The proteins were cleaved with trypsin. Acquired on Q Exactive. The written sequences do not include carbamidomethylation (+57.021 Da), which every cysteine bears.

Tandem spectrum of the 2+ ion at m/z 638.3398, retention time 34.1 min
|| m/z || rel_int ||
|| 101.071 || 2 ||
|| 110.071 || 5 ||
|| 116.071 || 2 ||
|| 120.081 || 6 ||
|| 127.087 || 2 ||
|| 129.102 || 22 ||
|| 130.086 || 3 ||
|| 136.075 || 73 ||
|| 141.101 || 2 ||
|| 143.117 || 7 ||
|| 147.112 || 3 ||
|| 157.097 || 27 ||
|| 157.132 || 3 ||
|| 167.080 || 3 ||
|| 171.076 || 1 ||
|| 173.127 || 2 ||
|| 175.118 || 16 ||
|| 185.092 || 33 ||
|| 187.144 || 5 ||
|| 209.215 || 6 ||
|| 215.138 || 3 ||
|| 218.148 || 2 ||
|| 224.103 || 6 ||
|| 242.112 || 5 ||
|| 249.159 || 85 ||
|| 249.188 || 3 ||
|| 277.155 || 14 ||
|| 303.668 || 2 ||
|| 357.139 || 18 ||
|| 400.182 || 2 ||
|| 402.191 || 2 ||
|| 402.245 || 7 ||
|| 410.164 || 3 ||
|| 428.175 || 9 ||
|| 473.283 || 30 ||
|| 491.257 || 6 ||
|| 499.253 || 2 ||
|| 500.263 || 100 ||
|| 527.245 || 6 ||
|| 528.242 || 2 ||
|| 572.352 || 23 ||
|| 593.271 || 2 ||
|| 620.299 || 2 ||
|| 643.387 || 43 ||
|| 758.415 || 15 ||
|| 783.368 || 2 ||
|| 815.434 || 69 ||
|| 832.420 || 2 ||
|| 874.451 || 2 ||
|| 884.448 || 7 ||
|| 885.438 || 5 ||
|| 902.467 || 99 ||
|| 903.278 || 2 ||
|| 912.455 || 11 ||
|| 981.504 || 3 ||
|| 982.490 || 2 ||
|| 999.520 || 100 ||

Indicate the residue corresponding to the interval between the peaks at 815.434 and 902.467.
Gap 87.033: serine (S), residue mass 87.032.

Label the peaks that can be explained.
m/z 136.075: immonium Y
m/z 157.097: internal-PS-CO
m/z 167.080: internal-PS-H2O
m/z 175.118: y1
m/z 185.092: internal-PS
m/z 224.103: internal-PSG-H2O
m/z 242.112: internal-PSG
m/z 249.159: a2
m/z 277.155: b2
m/z 357.139: internal-PSGD
m/z 402.245: y3
m/z 428.175: internal-PSGDA
m/z 473.283: y4
m/z 491.257: y10-H2O^2
m/z 500.263: y10^2
m/z 527.245: internal-PSGDAV
m/z 572.352: y5
m/z 643.387: y6
m/z 758.415: y7
m/z 815.434: y8
m/z 885.438: y9-NH3
m/z 902.467: y9
m/z 981.504: y10-H2O
m/z 982.490: y10-NH3
m/z 999.520: y10

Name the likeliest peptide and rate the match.
1. YLPSGDAVANIR	high

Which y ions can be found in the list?
y1, y3, y4, y5, y6, y7, y8, y9 and y10.